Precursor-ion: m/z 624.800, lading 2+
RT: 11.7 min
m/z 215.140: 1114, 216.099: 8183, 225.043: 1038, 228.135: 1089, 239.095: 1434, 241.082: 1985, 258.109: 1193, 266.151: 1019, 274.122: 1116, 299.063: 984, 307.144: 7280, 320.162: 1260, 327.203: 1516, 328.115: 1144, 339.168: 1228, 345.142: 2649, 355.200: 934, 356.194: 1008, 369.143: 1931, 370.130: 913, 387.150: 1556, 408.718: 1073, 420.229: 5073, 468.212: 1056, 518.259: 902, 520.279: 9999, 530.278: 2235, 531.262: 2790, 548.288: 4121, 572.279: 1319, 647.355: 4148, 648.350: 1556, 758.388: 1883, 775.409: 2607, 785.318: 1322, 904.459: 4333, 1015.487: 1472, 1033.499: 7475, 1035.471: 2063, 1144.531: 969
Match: SQEEQVQLC[Carbamidomethyl]K (near certain)
Calculated mass: 1247.5816 Da; Backbone bonds with an ion: 7 of 9; Protein: Malic enzyme (LOC113518815, A0A6J1WUN0); Organism: Galleria mellonella; Measured neutral mass: 1247.585 Da; Order taken from the database: S1-Q2, C9-K10
Annotation: {"216.099": "b2", "228.135": "internal QV", "258.109": "internal QE", "274.122": "internal LC[Carbamidomethyl]", "307.144": "y2", "328.115": "b3-17", "345.142": "b3", "356.194": "internal QVQ", "369.143": "internal QEE-18", "387.150": "internal QEE", "420.229": "y3", "530.278": "y4-18", "531.262": "y4-17", "548.288": "y4", "572.279": "y9-18^2+", "647.355": "y5", "758.388": "y6-17", "775.409": "y6", "904.459": "y7", "1015.487": "y8-18", "1033.499": "y8", "1144.531": "y9-17"}

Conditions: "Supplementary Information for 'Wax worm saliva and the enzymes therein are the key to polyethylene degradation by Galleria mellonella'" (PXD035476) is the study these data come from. This one is from Galleria mellonella. Experimental condition: material: saliva; time: larva; medium: beeswax. For digestion, trypsin was used. Analysis was carried out on Q Exactive HF.